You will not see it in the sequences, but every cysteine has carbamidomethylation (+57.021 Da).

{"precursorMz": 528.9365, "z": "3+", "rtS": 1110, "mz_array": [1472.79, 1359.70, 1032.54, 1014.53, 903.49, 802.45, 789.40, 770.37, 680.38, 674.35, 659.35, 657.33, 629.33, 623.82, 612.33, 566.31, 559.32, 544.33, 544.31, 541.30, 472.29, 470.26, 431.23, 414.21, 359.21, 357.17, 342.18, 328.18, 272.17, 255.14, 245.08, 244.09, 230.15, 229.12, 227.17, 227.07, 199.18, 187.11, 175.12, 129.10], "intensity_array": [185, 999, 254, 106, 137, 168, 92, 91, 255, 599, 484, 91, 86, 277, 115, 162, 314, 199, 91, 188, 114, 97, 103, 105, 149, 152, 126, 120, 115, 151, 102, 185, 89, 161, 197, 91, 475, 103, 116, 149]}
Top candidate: DQILAANAEDLNAAR (confidence 99%)
Chemical formula: C65H109N21O25
Error: -1.7 ppm
Explained intensity: 25%
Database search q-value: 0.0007
Precursor neutral mass: 1583.788 Da
Order taken from the database: D1-Q2, N7-E9, N12-A14
Peak annotations:
175.12 y1
227.07 b2-17
244.09 b2
357.17 b3
414.21 y4-17
431.23 y4
470.26 b4
541.30 b5
544.33 y5
612.33 b6
659.35 y6
770.37 y7-18

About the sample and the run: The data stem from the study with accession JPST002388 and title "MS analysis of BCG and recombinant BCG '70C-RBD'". Conditions of this sample: organism: Mycobacterium bovis BCG; medium: Sauton medium; extract: SDS-PAGE gel band, in-gel trypsin digest. Digested with trypsin. Instrument used: TripleTOF 5600.